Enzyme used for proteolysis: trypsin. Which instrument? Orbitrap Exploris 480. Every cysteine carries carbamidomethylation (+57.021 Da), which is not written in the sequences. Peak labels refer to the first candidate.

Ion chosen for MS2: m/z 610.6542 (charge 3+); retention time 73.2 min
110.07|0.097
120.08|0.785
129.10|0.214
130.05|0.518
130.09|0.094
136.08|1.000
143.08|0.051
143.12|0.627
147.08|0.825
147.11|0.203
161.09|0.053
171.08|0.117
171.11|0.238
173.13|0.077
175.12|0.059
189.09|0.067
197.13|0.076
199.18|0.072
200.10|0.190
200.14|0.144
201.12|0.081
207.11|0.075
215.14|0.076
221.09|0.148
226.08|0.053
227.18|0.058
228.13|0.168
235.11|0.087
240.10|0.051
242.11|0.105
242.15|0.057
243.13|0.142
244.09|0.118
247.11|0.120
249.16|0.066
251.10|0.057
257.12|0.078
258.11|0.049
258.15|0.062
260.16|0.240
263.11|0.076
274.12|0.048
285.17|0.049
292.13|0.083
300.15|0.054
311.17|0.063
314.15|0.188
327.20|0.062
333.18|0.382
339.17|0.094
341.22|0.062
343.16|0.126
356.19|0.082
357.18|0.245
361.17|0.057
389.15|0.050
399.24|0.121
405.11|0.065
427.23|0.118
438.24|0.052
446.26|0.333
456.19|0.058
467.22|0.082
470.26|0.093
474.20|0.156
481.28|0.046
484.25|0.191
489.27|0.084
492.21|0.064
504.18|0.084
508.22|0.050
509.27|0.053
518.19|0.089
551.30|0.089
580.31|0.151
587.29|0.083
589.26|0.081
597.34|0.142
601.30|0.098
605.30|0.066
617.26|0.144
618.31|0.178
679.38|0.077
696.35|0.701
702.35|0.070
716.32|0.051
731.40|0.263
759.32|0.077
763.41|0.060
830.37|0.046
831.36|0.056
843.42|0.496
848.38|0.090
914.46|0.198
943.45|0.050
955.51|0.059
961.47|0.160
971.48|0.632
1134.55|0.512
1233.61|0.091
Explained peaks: {"y1 +K": 147.11, "y3 +GE": 333.18, "y4 +I": 446.26, "y6 +SY": 696.35, "y7 +F": 843.42, "y8 +A": 914.46, "y9 +G": 971.48, "y10 +Y": 1134.55, "y11 +V": 1233.61, "b2 +GI": 171.11, "b3 +A": 242.15, "b5 +QN": 484.25, "b6 +I": 597.34, "y1-H2O": 129.10, "y1-NH3": 130.09, "y2-H2O": 258.15, "b5-NH3": 467.22, "b6-NH3": 580.31, "b7-NH3": 679.38, "a2": 143.12, "int AQ": 200.10, "int NI-CO": 200.14, "int FS-CO": 207.11, "int YG": 221.09, "int NI": 228.13, "int FS": 235.11, "int SY": 251.10, "int YGA": 292.13, "int IGE": 300.15, "int AQN": 314.15, "int NIV": 327.20, "int QNI": 356.19, "int IAQN": 427.23, "immonium F": 120.08, "immonium Y": 136.08}
Plausible peptides:
1) GIAQNIVYGAFSYIGEK	confident
Chemical formula: C85H128N20O25
Calculated monoisotopic mass: 1828.9359 Da
Measured neutral mass: 1828.941 Da
Order not fixed by the main ion series: G1-I2, Q4-N5, S12-Y13, G15-E16